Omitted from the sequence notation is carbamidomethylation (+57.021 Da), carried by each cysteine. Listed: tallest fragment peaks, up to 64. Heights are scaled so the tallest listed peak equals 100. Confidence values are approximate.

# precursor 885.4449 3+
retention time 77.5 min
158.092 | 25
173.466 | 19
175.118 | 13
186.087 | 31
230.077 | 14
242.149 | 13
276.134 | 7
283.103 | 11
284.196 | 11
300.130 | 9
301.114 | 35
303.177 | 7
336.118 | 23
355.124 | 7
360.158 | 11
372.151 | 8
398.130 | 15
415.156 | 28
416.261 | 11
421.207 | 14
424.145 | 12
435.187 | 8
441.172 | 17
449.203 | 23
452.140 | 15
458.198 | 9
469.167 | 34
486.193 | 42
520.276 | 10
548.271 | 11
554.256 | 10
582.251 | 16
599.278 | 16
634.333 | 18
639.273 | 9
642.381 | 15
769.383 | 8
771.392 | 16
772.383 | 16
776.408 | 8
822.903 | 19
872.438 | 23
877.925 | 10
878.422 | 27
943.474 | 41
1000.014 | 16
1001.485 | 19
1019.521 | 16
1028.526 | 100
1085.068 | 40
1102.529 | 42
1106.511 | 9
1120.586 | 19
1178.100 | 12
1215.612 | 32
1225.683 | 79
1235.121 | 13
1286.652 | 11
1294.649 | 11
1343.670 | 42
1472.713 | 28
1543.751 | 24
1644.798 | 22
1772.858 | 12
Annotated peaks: nothing assigned
Call: no confident match
Measured neutral mass: 2653.313 Da

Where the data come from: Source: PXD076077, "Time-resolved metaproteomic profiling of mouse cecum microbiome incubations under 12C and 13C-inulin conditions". Proteins were digested with trypsin. Instrument: Orbitrap Fusion; fragmentation: HCD.